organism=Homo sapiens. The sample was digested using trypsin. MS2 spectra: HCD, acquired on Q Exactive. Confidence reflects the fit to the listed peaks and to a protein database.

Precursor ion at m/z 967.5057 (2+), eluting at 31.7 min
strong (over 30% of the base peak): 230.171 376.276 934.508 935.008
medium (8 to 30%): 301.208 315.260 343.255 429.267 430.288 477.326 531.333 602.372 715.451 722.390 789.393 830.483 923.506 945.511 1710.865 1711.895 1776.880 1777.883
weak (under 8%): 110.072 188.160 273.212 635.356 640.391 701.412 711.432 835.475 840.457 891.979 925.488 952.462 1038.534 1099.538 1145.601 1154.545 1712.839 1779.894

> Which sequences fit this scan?
* [TMT6plex]-AQGSTDYFLSSGDK[TMT6plex] - near certain, 99%

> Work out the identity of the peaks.
376.276  y1
635.356  y4
722.390  y5
835.475  y6
1145.601  y8
301.208  b1
429.267  b2
789.393  b6
952.462  b7
1099.538  b8
273.212  a1
230.171  cleaved tag

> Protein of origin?
Phytanoyl-CoA dioxygenase domain-containing protein 1 (PHYHD1, Q5SRE7), residues 63 to 76.

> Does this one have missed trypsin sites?
There are none.